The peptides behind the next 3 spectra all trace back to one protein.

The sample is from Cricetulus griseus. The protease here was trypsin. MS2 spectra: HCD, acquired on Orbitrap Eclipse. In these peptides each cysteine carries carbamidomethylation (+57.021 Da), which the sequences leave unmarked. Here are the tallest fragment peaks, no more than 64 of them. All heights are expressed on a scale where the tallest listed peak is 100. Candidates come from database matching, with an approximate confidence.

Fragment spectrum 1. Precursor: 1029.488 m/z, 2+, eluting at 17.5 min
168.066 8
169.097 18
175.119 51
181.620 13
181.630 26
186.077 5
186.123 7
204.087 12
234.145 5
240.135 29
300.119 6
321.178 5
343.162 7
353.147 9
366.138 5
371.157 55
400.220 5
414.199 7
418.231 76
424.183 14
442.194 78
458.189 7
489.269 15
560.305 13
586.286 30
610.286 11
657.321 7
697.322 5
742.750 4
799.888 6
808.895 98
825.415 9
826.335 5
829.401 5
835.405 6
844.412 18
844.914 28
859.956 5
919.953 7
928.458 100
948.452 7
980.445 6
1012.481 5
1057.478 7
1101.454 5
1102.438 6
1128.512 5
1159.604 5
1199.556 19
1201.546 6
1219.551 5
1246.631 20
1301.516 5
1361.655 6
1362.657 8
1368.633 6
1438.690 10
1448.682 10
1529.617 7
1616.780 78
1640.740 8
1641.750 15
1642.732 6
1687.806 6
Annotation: y2 = 234.145, y3 = 321.178, y4 = 418.231, y5 = 489.269, y6 = 560.305, y12 = 1159.604, y13 = 1246.631, y14 = 1361.655, y15 = 1448.682, y17 = 1616.780, y17²⁺ = 808.895, y18 = 1687.806, y18²⁺ = 844.412, y20²⁺ = 928.458, b3 = 300.119, b4 = 371.157, b5 = 442.194, b7 = 610.286, b8 = 697.322, b18 = 1640.740, y4-H2O = 400.220, y9-H2O = 829.401, y17-H2O²⁺ = 799.888, y18-H2O²⁺ = 835.405, y20-NH3²⁺ = 919.953, b4-H2O = 353.147, b5-H2O = 424.183, a4 = 343.162, a5 = 414.199, PA internal = 169.097, PAA internal = 240.135, PASDS internal = 458.189, PASDSK internal = 586.286, y18²⁺ iso1 = 844.914, y14 iso1 = 1362.657
Best match: SDPAAPASDSKPSSAEAAPSSK
Chance of being right: 99%

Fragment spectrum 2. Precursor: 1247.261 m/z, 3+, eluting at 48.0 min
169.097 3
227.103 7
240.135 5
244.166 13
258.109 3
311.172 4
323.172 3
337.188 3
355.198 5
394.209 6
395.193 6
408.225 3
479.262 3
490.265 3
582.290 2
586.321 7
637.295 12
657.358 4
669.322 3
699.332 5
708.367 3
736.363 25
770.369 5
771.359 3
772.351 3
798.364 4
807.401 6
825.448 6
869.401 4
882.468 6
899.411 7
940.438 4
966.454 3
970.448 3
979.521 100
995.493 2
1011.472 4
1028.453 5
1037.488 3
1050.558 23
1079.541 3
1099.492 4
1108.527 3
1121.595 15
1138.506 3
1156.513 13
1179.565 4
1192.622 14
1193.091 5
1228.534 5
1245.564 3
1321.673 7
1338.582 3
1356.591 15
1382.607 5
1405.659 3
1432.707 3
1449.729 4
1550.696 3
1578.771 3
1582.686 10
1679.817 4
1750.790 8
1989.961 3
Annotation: y2 = 244.166, y6 = 586.321, y7 = 657.358, y9 = 825.448, y10 = 882.468, y11 = 979.521, y11²⁺ = 490.265, y12 = 1050.558, y13 = 1121.595, y14 = 1192.622, y15 = 1321.673, y16 = 1449.729, y17 = 1578.771, y18 = 1679.817, y22²⁺ = 995.493, y24²⁺ = 1079.541, b7 = 771.359, b9 = 899.411, b10 = 970.448, b11 = 1099.492, b12 = 1228.534, b13 = 1356.591, b15 = 1582.686, b17 = 1750.790, y16-NH3 = 1432.707, b13-H2O = 1338.582, PA internal = 169.097, EP internal = 227.103, APA internal = 240.135, EQ internal = 258.109, APAA internal = 311.172, APGP internal = 323.172, PAPA internal = 337.188, PEK internal = 355.198, PGPAA internal = 394.209, PEPA internal = 395.193, PAPAA internal = 408.225, PAPAAA internal = 479.262
Best match: AEPEKSEGAAEEQPEPAPAAATEQEAAAPGPAAGGEVPK
Chance of being right: 99%

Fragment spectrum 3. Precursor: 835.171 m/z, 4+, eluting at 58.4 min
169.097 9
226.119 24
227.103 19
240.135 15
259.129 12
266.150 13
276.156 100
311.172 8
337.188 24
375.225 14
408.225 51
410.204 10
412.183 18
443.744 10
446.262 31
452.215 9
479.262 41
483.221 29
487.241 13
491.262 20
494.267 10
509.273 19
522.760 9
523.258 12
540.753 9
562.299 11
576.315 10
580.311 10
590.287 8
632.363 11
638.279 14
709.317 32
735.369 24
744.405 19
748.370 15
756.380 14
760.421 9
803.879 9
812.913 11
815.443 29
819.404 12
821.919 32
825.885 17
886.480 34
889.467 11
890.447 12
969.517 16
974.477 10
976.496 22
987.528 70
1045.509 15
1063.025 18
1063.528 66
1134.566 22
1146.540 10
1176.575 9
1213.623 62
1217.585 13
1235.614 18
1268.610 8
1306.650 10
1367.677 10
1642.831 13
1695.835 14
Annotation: y2 = 276.156, y3 = 375.225, y4 = 446.262, y6 = 632.363, y7 = 760.421, y8 = 889.467, y9 = 976.496, y10 = 1063.528, y11 = 1134.566, y12 = 1235.614, y13 = 1306.650, y17 = 1642.831, y17²⁺ = 821.919, y22²⁺ = 1063.025, b2 = 169.097, b3 = 240.135, b4 = 337.188, b5 = 408.225, b6 = 479.262, b7 = 576.315, b9 = 744.405, b10 = 815.443, b11 = 886.480, b12 = 987.528, b14 = 1213.623, b19 = 1695.835, y2-NH3 = 259.129, y10-H2O = 1045.509, y10-H2O²⁺ = 523.258, y17-H2O²⁺ = 812.913, b12-H2O = 969.517, PQ internal = 226.119, PE internal = 227.103, PAP internal = 266.150, APAA internal = 311.172, EPQG internal = 412.183, PEPQ internal = 452.215, PQGEA internal = 483.221, PPAAAT internal = 509.273, PEPQGE internal = 638.279
Best match: APAPAAPPAAATPEPQGEAPPAAATASSEQSVAVKE
Chance of being right: 90%
Competing matches: PAAPAAPPAAATPEPQGEAPPAAATASSEQSVAVKE 5%
The order of two neighbouring residues is in doubt.

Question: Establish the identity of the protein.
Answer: Brain abundant, membrane attached signal protein 1 (LOC113833947, A0A8C2LTY0).

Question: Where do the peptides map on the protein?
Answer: AEPEKSEGAAEEQPEPAPAAATEQEAAAPGPAAGGEVPK (88-126), SDPAAPASDSKPSSAEAAPSSK (161-182), APAPAAPPAAATPEPQGEAPPAAATASSEQSVAVKE (197-232).

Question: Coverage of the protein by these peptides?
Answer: Covered: 97 of 232 residues = 42%.